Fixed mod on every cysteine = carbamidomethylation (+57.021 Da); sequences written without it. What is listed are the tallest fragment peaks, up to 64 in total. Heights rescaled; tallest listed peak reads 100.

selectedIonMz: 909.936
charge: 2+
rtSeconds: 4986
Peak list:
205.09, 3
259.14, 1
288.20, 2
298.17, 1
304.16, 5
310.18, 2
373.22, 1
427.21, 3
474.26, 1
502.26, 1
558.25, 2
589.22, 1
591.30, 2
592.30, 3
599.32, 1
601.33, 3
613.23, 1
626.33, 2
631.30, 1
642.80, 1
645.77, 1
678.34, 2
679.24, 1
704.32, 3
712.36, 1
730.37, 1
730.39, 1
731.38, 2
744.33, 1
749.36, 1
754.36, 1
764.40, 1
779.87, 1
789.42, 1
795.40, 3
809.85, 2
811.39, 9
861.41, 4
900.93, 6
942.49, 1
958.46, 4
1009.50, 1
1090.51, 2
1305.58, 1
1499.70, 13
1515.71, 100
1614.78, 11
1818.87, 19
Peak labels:
b(2) 205.09
y(2) 288.20
b(3) 304.16
int(PLSE) 427.21
b(6) 601.33
b(7)-H2O 712.36
b(7) 730.37
y(13)-H2O++ 749.36
y(7) 795.40
p-H2O++ 900.93
y(11) 1305.58
y(13) 1515.71
y(14) 1614.78
p 1818.87
Putative IDs:
1) GFVPLSEM[+15.9949]FGYATDLR (fairly confident)
Mods: oxidation on M8
Elemental formula: C83H123N19O25S
Calculated mass: 1817.8658 Da
Intensity explained: 68%
Bond coverage: 7 of 15
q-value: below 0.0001
Order not fixed by the main ion series: G1-F2, P4-L5, M8-F9, G10-D14, L15-R16

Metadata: Digestion of the proteins employed trypsin.